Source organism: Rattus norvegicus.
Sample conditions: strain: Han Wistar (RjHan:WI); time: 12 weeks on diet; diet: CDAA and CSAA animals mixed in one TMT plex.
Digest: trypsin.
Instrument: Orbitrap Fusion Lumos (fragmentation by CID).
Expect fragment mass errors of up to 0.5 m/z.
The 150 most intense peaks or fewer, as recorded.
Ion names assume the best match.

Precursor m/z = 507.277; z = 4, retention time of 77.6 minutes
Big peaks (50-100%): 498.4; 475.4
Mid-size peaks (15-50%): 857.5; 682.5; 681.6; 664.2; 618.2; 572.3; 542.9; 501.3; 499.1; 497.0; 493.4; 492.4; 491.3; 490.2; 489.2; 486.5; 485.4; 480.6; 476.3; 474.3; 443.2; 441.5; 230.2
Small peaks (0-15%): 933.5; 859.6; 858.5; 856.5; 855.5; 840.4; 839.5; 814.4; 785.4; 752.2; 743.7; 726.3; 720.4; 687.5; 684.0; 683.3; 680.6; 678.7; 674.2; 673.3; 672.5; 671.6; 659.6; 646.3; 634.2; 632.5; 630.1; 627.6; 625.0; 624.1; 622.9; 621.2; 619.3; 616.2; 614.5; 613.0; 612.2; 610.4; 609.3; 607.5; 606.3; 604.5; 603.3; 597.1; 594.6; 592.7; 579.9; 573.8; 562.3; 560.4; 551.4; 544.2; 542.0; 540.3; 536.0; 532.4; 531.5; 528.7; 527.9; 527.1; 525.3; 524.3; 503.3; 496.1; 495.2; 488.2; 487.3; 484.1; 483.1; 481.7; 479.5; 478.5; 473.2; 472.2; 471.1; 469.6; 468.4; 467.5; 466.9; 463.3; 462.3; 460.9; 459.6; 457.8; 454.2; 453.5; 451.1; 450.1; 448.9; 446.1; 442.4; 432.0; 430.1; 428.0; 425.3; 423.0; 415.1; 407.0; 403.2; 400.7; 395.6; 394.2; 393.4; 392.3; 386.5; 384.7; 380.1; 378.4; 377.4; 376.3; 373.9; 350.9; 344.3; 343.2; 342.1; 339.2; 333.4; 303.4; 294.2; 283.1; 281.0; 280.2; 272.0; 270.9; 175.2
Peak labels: y_1 +R = 175.2; y_3 +LD = 403.2; y_4 +H = 540.3; y_6 +NC(cam) = 814.4; y_12(2+) = 720.4; b_3(2+) +(tmt)-K(tmt)PV = 392.3; b_6(2+) +TEA = 542.9; b_8(2+) +QN = 664.2
Proposed peptide: (tmt)-K(tmt)PVTEAQNC(cam)HLDR
Assignment confidence: 85%
Lower-ranked matches: something unlisted 15%
Mods: a TMT 6/10/11-plex tag on the N-terminus, a TMT 6/10/11-plex tag on K1 and carbamidomethylation on C9
Chemical formula: C80[13C]8H146N24[15N]2O26S
Calculated monoisotopic mass: 2025.0831 Da
Share of listed intensity explained: 6%
Backbone bonds with an ion: 8 of 12
Measured neutral mass: 2025.079 Da